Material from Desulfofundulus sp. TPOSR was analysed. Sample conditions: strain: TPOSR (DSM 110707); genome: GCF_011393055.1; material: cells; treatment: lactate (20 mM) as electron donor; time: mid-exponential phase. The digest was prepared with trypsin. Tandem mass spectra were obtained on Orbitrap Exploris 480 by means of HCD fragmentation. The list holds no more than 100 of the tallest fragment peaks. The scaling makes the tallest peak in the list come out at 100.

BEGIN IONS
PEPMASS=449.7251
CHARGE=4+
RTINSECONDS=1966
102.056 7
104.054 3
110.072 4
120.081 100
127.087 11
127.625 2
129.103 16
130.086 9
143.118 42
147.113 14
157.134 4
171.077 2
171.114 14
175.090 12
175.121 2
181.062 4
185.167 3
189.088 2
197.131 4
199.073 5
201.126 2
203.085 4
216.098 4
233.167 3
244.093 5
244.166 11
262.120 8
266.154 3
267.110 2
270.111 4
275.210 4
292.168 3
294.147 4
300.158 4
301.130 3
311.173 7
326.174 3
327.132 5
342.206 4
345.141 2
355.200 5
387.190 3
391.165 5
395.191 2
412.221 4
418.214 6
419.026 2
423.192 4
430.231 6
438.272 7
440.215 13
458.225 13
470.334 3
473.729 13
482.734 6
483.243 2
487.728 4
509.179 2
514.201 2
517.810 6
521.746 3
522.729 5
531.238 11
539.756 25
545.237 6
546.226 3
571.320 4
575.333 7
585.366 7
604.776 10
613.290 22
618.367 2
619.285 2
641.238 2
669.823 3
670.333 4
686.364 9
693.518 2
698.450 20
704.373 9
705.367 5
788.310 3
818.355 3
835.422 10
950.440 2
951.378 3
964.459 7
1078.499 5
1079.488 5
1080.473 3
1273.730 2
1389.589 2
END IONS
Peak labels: 147.11 = y1 | 275.21 = y2 | 438.27 = y3 | 575.33 = y4 | 704.37 = y5 | 835.42 = y6 | 418.21 = y6^2 | 964.46 = y7 | 482.73 = y7^2 | 1078.50 = y8 | 539.76 = y8^2 | 613.29 = y9^2 | 669.82 = y10^2 | 171.11 = b2 | 300.16 = b3 | 387.19 = b4 | 458.23 = b5 | 571.32 = b6 | 129.10 = y1-H2O | 130.09 = y1-NH3 | 686.36 = y5-H2O | 473.73 = y7-H2O^2 | 531.24 = y8-NH3^2 | 604.78 = y9-NH3^2 | 440.22 = b5-H2O | 143.12 = a2 | 430.23 = a5 | 216.10 = NE-CO internal | 244.09 = NE internal | 262.12 = FN internal | 267.11 = EH internal | 292.17 = YK internal | 301.13 = HY internal | 391.17 = FNE internal | 102.06 = imm. E | 104.05 = imm. M | 110.07 = imm. H | 120.08 = imm. F
Leading candidate: GLESAIFNEMEHYKK
Confidence: confident, 99%
Precursor mass error: +5.7 ppm
Explained intensity: 66%
From protein: Aminotransferase (SAMN02745219_00355, A0A1M6B9D4)
Location: 9-23
Measured neutral mass: 1794.871 Da